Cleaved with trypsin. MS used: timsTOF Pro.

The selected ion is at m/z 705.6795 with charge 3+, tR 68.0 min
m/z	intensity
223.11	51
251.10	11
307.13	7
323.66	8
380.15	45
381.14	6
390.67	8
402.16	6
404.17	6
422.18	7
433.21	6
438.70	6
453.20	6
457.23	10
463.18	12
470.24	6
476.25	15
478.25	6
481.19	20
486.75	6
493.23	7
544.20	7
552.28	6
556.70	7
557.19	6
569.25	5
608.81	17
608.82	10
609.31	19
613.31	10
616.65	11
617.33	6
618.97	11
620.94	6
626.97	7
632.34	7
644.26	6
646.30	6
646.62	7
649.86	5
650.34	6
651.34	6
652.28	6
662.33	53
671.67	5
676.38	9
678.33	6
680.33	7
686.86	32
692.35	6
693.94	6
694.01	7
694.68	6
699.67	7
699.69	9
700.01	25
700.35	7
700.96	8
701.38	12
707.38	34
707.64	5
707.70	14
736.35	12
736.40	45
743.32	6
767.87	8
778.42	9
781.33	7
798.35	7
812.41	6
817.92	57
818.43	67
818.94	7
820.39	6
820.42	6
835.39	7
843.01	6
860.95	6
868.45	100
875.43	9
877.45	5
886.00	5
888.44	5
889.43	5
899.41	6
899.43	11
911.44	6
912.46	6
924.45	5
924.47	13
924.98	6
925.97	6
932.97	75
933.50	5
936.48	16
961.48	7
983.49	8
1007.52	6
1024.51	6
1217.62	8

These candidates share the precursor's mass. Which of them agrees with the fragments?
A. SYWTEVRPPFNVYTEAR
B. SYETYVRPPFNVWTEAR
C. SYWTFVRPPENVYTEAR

Choice B (SYETYVRPPFNVWTEAR).

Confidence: 0.99
Identified fragments: 868.45 y14(2+), 932.97 y15(2+), 818.43 y13(2+) iso1, 817.92 y13(2+), 662.33 y5, 223.11 a2, 380.15 b3, 736.40 y12(2+), 686.86 y11(2+), 700.01 prec-17(3+), 481.19 b4, 609.31 y10(2+) iso1, 608.81 y10(2+), 476.25 y4, 463.18 b4-18, 251.10 b2, 899.43 b7, 875.43 y7, 493.23 ETYV internal, 699.67 prec-18(3+), 644.26 b5, 453.20 a4, 820.39 b13(2+), 743.32 b6, 678.33 y11-17(2+), 924.45 y15-17(2+)